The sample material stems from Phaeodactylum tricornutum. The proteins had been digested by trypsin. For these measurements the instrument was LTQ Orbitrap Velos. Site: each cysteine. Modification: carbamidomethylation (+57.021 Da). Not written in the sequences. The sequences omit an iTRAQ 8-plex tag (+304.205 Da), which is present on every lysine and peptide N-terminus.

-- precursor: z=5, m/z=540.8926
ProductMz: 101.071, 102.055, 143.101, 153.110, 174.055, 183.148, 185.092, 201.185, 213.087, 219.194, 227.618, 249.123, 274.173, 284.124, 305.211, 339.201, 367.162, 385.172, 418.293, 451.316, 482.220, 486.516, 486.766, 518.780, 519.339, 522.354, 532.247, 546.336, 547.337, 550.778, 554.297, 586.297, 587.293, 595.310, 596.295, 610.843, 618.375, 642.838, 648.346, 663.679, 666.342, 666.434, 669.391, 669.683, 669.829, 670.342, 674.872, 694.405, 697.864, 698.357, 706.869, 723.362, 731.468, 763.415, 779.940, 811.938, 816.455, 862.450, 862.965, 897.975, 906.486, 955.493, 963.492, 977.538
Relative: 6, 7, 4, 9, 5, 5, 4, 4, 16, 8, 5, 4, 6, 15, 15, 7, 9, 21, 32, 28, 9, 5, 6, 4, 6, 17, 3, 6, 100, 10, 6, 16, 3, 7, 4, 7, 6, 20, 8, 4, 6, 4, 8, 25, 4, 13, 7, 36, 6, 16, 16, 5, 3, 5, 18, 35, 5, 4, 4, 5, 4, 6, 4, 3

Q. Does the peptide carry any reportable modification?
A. Yes, modified as follows: oxidation on M14 and oxidation on M16.

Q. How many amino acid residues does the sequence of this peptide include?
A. Length: 18 residues.

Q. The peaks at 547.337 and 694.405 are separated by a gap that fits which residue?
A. Peak-to-peak difference 147.068; matches phenylalanine (F), residue mass 147.068.

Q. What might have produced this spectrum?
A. IEFPDATPLQIAHM(+15.99)FM(+15.99)AK
Certainty: 99%

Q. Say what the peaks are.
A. 451.32 is y1 | 522.35 is y2 | 669.39 is y3 | 816.46 is y4 | 963.49 is y5 | 550.78 is y6(2+) | 586.30 is y7(2+) | 642.84 is y8(2+) | 706.87 is y9(2+) | 763.42 is y10(2+) | 811.94 is y11(2+) | 862.45 is y12(2+) | 897.98 is y13(2+) | 955.49 is y14(2+) | 669.68 is y15(3+) | 418.29 is b1 | 547.34 is b2 | 694.41 is b3 | 906.49 is b5 | 518.78 is y6-CH4SO(2+) | 554.30 is y7-CH4SO(2+) | 610.84 is y8-CH4SO(2+) | 674.87 is y9-CH4SO(2+) | 698.36 is y9-NH3(2+) | 779.94 is y11-CH4SO(2+) | 519.34 is a2 | 185.09 is int PD-CO | 213.09 is int PD | 284.12 is int PDA | 339.20 is int PLQ | 385.17 is int PDAT | 482.22 is int PDATP | 595.31 is int PDATPL | 101.07 is immonium Q | 102.06 is immonium E | 305.21 is tag ion

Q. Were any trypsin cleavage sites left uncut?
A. There are none.

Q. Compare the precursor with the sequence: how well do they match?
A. Theoretical m/z 540.8928; mass error -0.4 ppm.